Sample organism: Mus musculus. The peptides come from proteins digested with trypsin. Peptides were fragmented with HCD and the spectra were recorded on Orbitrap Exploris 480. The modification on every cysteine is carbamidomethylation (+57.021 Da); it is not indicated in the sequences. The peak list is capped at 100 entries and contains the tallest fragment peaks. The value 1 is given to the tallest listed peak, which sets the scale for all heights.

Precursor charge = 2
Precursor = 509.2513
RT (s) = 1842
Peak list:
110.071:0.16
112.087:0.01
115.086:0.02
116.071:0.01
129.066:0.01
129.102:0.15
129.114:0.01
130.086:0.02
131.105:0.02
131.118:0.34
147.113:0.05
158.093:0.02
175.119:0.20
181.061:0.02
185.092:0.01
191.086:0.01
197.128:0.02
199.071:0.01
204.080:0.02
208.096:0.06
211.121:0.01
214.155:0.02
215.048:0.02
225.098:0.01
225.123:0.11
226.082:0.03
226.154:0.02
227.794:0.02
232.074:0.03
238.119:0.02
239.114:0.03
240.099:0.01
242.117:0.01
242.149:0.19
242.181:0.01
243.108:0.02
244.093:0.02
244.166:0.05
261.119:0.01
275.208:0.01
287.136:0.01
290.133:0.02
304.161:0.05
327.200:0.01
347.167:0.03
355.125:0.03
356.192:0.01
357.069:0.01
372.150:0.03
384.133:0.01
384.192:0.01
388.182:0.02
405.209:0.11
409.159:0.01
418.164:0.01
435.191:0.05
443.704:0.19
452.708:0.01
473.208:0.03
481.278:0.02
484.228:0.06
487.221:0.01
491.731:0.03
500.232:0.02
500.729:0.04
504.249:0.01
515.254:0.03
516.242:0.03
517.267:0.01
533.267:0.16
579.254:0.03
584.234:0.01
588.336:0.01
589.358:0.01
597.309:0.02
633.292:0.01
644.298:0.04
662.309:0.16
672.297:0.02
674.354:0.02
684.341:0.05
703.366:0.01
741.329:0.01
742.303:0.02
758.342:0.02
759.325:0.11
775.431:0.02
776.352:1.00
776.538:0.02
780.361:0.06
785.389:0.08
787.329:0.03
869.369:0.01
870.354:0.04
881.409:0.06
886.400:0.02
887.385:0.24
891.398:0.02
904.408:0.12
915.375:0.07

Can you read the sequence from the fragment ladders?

The precursor is at m/z 509.2513, its charge is 2+, and its neutral mass is 1016.488 Da.

y series (read from the C-terminus; start 19.018, water plus a proton):
y1 175.119: +156.101 = R
y2 304.161: +129.042 = E
y3 405.209: +101.048 = T
y4 533.267: +128.058 = Q
y5 662.309: +129.042 = E
y6 776.352: +114.043 = N
y7 904.408: +128.056 = Q
What is left from the last y ion to MH+: 113.09 = L/I

With a proton (1.007) as the starting point, the b ladder from the N-terminus reads:
b2 242.149: +241.142 = a gap that may be L/I + Q (this step gives no order)
b3 356.192: +114.043 = N

It matches LQNEQTER, which is 1016.489 Da by calculation. Caveat: nothing in these steps tells L from I.

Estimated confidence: confident
Annotated peaks:
m/z 175.12: y1
m/z 304.16: y2
m/z 405.21: y3
m/z 533.27: y4
m/z 662.31: y5
m/z 776.35: y6
m/z 904.41: y7
m/z 452.71: y7++
m/z 242.15: b2
m/z 356.19: b3
m/z 158.09: y1-NH3
m/z 287.14: y2-NH3
m/z 388.18: y3-NH3
m/z 515.25: y4-H2O
m/z 516.24: y4-NH3
m/z 644.30: y5-H2O
m/z 758.34: y6-H2O
m/z 759.33: y6-NH3
m/z 886.40: y7-H2O
m/z 887.39: y7-NH3
m/z 443.70: y7-H2O++
m/z 225.12: b2-NH3
m/z 214.16: a2
m/z 226.08: internal NE-H2O
m/z 243.11: internal QN
m/z 244.09: internal NE
m/z 372.15: internal QNE
m/z 112.09: R-NH3 immonium
m/z 129.11: R immonium